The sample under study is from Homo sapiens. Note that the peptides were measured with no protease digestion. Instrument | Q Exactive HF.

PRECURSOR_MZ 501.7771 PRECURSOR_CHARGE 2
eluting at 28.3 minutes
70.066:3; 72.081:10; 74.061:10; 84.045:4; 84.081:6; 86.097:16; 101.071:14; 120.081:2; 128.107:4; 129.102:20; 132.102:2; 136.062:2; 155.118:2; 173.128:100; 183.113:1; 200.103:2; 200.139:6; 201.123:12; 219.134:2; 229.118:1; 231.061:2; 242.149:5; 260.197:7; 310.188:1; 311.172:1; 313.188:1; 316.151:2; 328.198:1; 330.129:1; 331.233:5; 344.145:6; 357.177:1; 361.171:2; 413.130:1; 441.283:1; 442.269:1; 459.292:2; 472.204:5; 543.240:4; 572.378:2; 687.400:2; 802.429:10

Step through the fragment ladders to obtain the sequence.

The precursor appears at m/z 501.7771 with charge 2+; its neutral mass is 1001.540 Da.

The y series goes from the C-terminus, and its starting value is water plus a proton (19.018):
y1 132.102: +113.084 = L/I
y2 260.197: +128.095 = K
y3 331.233: +71.036 = A
y4 459.292: +128.059 = Q
y5 572.378: +113.086 = L/I
y6 687.400: +115.022 = D
y7 802.429: +115.029 = D
Delta (MH+ - last y): 200.12 = a gap consistent with L/I + S, or T + V

The b ladder begins at 1.007 (a proton) and is read from the N-terminus:
b2 201.123: +200.116 = a gap consistent with L/I + S, or T + V
b3 316.151: +115.028 = D

From these steps alone: <200.116>DDLQAKL. L stands for leucine or isoleucine, which have the same mass.

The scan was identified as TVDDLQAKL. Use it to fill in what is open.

200.116 = TV (calculated 200.116)
The peptide's calculated mass is 1001.539 Da.

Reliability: very strong, 99%
What each peak is: 72.081 is V immonium | 74.061 is a1 | 84.045 is Q-NH3 immonium | 84.081 is K-NH3 immonium | 86.097 is L/I immonium | 101.071 is Q immonium | 132.102 is y1 | 173.128 is a2 | 183.113 is b2-H2O | 200.103 is internal QA | 200.139 is internal AK | 201.123 is b2 | 229.118 is internal DL | 231.061 is internal DD | 242.149 is internal LQ | 260.197 is y2 | 313.188 is internal LQA | 316.151 is b3 | 328.198 is internal QAK | 330.129 is internal VDD | 331.233 is y3 | 344.145 is internal DDL | 357.177 is internal DLQ | 441.283 is y4-H2O | 442.269 is y4-NH3 | 459.292 is y4 | 472.204 is internal DDLQ | 572.378 is y5 | 687.400 is y6 | 802.429 is y7